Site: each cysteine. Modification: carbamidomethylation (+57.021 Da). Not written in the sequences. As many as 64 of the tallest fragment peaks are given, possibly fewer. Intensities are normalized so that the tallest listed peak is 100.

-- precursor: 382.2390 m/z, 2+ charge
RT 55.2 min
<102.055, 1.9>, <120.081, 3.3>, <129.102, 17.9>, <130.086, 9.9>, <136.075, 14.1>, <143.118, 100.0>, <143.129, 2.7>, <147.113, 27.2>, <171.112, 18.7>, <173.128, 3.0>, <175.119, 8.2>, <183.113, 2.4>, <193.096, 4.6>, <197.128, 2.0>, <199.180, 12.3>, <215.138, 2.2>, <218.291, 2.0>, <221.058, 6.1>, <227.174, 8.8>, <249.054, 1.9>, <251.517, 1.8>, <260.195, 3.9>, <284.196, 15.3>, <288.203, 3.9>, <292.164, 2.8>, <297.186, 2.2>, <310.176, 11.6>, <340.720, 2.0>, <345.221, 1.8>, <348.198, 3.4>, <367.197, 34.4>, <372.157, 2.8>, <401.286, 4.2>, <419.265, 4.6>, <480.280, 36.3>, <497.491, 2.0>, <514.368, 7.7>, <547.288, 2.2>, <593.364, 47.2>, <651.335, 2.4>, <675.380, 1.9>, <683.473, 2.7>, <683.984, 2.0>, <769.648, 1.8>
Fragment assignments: 129.102 -> y1-H2O | 130.086 -> y1-NH3 | 136.075 -> imm(Y) | 143.118 -> a2 | 147.113 -> y1 | 171.112 -> b2 | 199.180 -> int II-CO | 227.174 -> int II | 284.196 -> b3 | 292.164 -> y2-H2O | 297.186 -> y5^2 | 310.176 -> y2 | 367.197 -> y3 | 480.280 -> y4 | 593.364 -> y5
Putative peptide: GIILGYK (confident)
Modified residues: none
Formula: C37H62N8O9
Explained intensity: 80%
Order not shown by the fragments: G1-I2

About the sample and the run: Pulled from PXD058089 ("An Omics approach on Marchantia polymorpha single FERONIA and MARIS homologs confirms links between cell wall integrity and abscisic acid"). The origin of the sample is Marchantia polymorpha. The digest was prepared with trypsin. Precursors were fragmented using HCD; instrument: Q Exactive Plus.